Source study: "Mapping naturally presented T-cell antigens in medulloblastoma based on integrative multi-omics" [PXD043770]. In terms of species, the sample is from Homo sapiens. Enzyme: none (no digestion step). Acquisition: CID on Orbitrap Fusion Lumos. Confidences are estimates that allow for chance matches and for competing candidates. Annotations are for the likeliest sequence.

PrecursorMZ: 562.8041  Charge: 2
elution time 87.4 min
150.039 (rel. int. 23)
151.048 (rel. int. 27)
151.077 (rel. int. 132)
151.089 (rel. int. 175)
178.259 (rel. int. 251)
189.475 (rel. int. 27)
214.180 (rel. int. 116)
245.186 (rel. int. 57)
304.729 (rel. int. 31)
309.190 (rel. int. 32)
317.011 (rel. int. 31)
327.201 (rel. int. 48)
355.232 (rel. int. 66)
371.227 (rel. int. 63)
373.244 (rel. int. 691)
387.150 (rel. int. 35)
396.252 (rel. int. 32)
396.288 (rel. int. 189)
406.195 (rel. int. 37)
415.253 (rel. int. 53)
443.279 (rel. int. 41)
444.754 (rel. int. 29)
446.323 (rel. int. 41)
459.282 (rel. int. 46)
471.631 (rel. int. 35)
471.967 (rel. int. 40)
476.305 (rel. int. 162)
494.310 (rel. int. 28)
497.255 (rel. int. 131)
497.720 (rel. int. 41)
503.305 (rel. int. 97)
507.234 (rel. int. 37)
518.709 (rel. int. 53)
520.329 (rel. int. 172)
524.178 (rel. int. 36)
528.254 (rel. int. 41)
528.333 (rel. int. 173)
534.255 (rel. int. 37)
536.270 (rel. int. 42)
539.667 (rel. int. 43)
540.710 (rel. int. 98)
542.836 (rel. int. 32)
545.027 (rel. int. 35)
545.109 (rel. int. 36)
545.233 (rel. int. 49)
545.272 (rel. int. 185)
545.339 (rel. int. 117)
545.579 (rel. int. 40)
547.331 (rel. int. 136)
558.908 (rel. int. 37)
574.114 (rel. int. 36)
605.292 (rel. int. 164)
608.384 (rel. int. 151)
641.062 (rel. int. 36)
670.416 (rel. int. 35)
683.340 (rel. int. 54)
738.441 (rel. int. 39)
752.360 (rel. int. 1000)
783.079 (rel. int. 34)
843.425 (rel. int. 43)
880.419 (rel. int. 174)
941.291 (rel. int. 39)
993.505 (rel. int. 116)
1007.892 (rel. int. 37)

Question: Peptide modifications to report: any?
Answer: None to report.

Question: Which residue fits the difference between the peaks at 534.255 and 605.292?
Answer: Spacing 71.037 -> alanine (A), residue mass 71.037.

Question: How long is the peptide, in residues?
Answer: The peptide is 9 residues long.

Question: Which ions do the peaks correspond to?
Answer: 245.186 -> y2, 373.244 -> y3, 406.195 -> b3, 534.255 -> b4, 605.292 -> b5, 752.360 -> b6, 880.419 -> b7, 993.505 -> b8, 355.232 -> y3-H2O

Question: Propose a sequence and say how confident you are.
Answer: LYEQAFQLL, high, 99%